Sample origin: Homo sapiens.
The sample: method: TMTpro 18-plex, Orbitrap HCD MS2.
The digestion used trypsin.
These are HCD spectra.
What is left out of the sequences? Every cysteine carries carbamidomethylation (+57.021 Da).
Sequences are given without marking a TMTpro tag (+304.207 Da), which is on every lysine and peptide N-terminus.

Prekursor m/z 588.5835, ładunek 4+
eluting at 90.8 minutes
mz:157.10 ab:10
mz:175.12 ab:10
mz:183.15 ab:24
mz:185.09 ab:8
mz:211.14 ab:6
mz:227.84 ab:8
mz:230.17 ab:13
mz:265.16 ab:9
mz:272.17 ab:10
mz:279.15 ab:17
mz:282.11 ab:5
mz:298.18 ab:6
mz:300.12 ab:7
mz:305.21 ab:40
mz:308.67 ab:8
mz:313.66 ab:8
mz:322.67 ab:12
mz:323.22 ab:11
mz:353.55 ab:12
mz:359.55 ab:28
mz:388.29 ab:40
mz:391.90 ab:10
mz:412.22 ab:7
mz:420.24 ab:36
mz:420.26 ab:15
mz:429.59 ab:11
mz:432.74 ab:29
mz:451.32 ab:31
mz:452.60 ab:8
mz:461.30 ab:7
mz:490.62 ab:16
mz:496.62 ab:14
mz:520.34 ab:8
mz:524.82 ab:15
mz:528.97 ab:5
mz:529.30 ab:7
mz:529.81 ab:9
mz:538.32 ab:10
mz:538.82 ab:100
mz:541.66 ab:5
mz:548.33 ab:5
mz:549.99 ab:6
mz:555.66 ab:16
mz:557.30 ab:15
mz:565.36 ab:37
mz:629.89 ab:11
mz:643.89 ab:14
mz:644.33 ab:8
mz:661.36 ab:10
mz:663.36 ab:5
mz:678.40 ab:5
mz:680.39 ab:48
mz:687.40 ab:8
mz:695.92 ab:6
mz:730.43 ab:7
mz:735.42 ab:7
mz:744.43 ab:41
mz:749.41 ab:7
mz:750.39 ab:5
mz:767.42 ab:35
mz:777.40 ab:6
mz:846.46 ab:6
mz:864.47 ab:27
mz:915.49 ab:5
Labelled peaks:
m/z 538.82: b4 2+
m/z 680.39: y3
m/z 744.43: b8 2+
m/z 305.21: tag ion
m/z 565.36: y2
m/z 420.24: b1
m/z 767.42: y4
m/z 451.32: y1
m/z 432.74: y5 2+
m/z 359.55: b4 3+
m/z 864.47: y5
m/z 183.15: PI-CO internal
m/z 279.15: b2 2+
m/z 557.30: b2
m/z 643.89: b6 2+
m/z 496.62: b8 3+
m/z 322.67: b3 2+
m/z 429.59: b6 3+
m/z 157.10: PS-CO internal
m/z 391.90: b5 3+
m/z 529.81: b4-H2O 2+
m/z 644.33: b3
m/z 313.66: b3-H2O 2+
m/z 520.34: SK internal
m/z 687.40: b7 2+
m/z 185.09: PS internal
m/z 529.30: a2
m/z 735.42: b8-H2O 2+
m/z 300.12: PSD internal
m/z 412.22: PISN internal
m/z 749.41: y4-H2O
m/z 211.14: PI internal
m/z 846.46: y5-H2O
m/z 298.18: PIS internal
m/z 663.36: y3-NH3
m/z 678.40: b7-H2O 2+
m/z 750.39: y4-NH3
m/z 548.33: y2-NH3
m/z 528.97: b9 3+
m/z 282.11: PSD-H2O internal
Proposed peptide: DHSKPISNPSDNK 99%
Precursor error: -0.6 ppm
Bond coverage: 12 of 12
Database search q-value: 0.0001
Taxon: Homo sapiens